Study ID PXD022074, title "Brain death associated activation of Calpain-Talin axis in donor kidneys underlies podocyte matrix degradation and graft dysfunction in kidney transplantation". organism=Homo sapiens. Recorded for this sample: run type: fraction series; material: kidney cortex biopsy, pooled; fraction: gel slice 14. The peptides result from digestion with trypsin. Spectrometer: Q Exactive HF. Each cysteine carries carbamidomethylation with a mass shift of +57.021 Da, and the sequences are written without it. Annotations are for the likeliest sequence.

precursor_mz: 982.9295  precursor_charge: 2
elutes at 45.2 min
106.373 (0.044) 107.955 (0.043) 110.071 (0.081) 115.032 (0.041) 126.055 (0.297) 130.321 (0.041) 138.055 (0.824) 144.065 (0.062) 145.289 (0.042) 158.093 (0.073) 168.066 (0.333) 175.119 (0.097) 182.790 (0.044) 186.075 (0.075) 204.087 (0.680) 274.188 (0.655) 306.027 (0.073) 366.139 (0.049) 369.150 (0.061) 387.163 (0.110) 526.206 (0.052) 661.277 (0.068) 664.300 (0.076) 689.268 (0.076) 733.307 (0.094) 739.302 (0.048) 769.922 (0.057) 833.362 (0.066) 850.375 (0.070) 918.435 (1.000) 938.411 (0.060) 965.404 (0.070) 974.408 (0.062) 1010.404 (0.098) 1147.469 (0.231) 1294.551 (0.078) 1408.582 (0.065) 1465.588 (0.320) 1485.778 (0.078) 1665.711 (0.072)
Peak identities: no assignments
Likeliest peptide: unassigned